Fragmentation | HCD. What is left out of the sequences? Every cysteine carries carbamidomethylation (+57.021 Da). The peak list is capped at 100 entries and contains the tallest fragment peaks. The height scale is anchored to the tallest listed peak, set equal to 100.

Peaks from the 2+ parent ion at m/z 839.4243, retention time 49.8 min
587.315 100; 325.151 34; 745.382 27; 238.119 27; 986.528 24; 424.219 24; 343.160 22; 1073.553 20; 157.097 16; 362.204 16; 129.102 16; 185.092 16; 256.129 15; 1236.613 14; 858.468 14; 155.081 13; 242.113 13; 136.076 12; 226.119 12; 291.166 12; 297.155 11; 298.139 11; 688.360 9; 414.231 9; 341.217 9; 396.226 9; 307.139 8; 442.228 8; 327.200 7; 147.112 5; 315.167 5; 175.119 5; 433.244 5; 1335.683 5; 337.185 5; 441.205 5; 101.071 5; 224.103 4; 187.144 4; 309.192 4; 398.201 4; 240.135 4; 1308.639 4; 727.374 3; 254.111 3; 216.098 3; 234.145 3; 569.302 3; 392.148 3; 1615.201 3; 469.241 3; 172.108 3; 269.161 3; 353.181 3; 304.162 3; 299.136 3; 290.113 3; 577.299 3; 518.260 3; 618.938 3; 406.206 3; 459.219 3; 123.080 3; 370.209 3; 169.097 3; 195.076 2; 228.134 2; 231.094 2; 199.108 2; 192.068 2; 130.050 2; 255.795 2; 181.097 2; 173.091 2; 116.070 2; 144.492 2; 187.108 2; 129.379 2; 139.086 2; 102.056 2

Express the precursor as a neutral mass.
From (m/z − 1.00728) × 2 we get 1676.834 Da.

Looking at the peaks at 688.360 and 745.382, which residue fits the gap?
Observed difference: 57.022. Matching residue: glycine (G). Residue mass: 57.021.

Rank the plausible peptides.
SPGTVYSGALGTPGAAGSK 0.99

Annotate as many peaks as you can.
[(129.102, "y1-H2O"), (136.076, "imm Y"), (147.112, "y1"), (155.081, "int(PG)"), (157.097, "a2"), (181.097, "int(TP-H2O)"), (185.092, "b2"), (199.108, "int(TP)"), (216.098, "int(SGA)"), (224.103, "b3-H2O"), (226.119, "int(PGA)"), (234.145, "y2"), (238.119, "int(PGT-H2O)"), (242.113, "b3"), (256.129, "int(PGT)"), (291.166, "y3"), (297.155, "int(PGAA)"), (315.167, "a4"), (325.151, "b4-H2O"), (343.160, "b4"), (362.204, "y4"), (424.219, "b5-H2O"), (433.244, "y5"), (442.228, "b5"), (518.260, "int(PGTVY)"), (569.302, "y7-H2O"), (587.315, "y7"), (688.360, "y8"), (727.374, "y9-H2O"), (745.382, "y9"), (858.468, "y10"), (986.528, "y12"), (1073.553, "y13"), (1236.613, "y14"), (1335.683, "y15")]

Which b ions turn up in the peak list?
b2, b3, b4 and b5.

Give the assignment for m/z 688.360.
The ion at m/z 688.360 is y8, corresponding to the last 8 residues (TPGAAGSK), charge 1+.

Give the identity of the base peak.
That's y7 at m/z 587.315, in other words the last 7 residues (PGAAGSK), charge 1+.